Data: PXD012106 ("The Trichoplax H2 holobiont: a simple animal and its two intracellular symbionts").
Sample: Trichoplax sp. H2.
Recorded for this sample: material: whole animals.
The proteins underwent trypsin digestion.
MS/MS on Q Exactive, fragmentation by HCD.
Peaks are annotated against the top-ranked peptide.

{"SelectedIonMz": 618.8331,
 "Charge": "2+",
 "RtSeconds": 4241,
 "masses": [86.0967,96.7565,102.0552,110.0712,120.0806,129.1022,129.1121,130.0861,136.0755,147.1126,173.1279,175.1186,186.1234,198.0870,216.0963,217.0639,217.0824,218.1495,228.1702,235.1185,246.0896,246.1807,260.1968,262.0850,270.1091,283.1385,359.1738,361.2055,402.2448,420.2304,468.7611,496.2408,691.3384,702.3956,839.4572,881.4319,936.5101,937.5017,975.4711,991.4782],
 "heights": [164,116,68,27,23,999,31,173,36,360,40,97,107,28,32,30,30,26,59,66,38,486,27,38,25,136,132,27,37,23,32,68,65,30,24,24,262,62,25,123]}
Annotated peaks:
147.1126,y1+
246.1807,y2+
361.2055,y3+
702.3956,y6+
839.4572,y7+
420.2304,y7++
936.5101,y8+
468.7611,y8++
991.4782,b9+
496.2408,b9++
129.1022,y1-H2O+
130.0861,y1-NH3+
228.1702,y2-H2O+
283.1385,b3-H2O+
186.1234,int(GK)
235.1185,int(PH)
691.3384,int(PHIEVD)
86.0967,L/I immonium
102.0552,E immonium
110.0712,H immonium
Top candidate: N[Deamidated]GKPHIEVDVK
Estimated confidence: near certain, 98%
Precursor error: +0.5 ppm
Intensity explained: 79%
Cleavages seen: 6 of 10
Protein: Endoplasmic reticulum chaperone BIP (TRIADDRAFT_63625, B3RNC0)
Position in protein: 125-135
Observed mass: 1235.652 Da